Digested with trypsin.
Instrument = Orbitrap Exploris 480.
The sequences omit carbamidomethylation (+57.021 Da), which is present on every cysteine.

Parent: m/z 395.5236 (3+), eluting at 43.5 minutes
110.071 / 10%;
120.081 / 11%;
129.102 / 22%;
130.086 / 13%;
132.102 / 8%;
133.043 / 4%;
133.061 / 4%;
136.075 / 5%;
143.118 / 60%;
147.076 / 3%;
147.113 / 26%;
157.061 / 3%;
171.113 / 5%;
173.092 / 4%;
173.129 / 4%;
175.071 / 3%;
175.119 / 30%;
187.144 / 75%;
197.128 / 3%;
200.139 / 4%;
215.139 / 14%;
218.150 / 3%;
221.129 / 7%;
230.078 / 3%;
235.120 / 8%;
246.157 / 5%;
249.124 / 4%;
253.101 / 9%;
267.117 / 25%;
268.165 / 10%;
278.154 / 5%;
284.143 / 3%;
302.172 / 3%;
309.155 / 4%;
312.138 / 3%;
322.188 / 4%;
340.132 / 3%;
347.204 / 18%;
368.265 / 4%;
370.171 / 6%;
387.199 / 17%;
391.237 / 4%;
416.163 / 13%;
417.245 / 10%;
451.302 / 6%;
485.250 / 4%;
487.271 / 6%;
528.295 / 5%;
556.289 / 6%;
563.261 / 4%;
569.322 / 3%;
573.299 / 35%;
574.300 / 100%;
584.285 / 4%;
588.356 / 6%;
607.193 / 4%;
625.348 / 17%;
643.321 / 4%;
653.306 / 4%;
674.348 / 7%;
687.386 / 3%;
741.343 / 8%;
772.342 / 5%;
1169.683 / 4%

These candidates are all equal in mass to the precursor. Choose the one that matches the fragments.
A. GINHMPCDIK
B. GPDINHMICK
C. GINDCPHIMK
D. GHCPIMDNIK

C.

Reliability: 99%
Fragment ions: 110.071 [imm. H] | 129.102 [y1-H2O] | 130.086 [y1-NH3] | 133.043 [imm. C(cam)] | 143.118 [a2] | 147.113 [y1] | 171.113 [b2] | 278.154 [y2] | 391.237 [y3] | 528.295 [y4] | 625.348 [y5]